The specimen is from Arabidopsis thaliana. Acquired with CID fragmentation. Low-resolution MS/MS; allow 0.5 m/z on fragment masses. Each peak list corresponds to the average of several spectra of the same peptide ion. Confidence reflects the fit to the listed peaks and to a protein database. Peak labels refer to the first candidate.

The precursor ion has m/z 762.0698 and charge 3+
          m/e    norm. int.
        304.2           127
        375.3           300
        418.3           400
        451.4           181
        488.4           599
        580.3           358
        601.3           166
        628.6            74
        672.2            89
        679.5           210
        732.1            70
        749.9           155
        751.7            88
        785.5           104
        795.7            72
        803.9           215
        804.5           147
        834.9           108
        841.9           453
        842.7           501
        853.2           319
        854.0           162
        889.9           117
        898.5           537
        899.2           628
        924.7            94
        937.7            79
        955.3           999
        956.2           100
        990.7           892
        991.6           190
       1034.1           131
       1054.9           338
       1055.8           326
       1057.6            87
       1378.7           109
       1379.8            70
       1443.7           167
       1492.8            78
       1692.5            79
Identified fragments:
304.2,y2 +ER
375.3,y3 +A
488.4,y4 +L
601.3,y5 +I
672.2,y6 +A
418.3,b1 +[iTRAQ8plex]-I
628.6,b3 +PL
749.9,b10 2+
842.7,b12 2+ +NA
899.2,b13 2+ +I
955.3,b14 2+ +L
990.7,b15 2+ +A
1057.6,y9-H2O
1492.8,y13-NH3
889.9,b13-H2O 2+
804.5,a5
Possible identities:
* [iTRAQ8plex]-IPLFGEFTC[Carbamidomethyl]Q[Deamidated]NAILAER [65%]
* [iTRAQ8plex]-IPLFGEFTC[Carbamidomethyl]QN[Deamidated]AILAER [25%]